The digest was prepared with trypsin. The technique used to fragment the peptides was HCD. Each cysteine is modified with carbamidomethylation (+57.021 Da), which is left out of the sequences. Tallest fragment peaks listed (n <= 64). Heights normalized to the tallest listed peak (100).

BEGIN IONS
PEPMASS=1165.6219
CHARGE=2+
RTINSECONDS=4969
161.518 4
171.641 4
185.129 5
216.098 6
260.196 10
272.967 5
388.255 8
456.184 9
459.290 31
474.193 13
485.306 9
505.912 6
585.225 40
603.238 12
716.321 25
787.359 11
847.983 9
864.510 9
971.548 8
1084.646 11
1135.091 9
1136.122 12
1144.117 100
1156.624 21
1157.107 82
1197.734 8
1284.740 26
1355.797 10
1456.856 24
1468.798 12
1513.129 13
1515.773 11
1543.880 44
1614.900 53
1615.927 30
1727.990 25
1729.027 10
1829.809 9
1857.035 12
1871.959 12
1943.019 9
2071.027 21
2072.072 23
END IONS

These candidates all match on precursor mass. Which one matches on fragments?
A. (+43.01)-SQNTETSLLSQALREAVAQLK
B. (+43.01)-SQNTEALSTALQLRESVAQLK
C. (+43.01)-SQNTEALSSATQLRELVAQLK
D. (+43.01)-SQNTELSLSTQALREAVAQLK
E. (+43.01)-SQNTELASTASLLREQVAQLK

E

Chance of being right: 99%
Identified fragments: [(185.13, "internal LA"), (216.10, "internal NT"), (260.20, "y2"), (388.26, "y3"), (456.18, "b4-18"), (459.29, "y4"), (474.19, "b4"), (585.23, "b5-18"), (603.24, "b5"), (716.32, "b6"), (787.36, "b7"), (864.51, "y16(2+)"), (971.55, "y8"), (1084.65, "y9"), (1156.62, "precursor-18(2+)"), (1157.11, "precursor-17(2+)"), (1197.73, "y10"), (1284.74, "y11"), (1355.80, "y12"), (1456.86, "y13"), (1515.77, "b14"), (1543.88, "y14"), (1614.90, "y15"), (1727.99, "y16"), (1857.04, "y17"), (1871.96, "b17"), (2071.03, "b19")]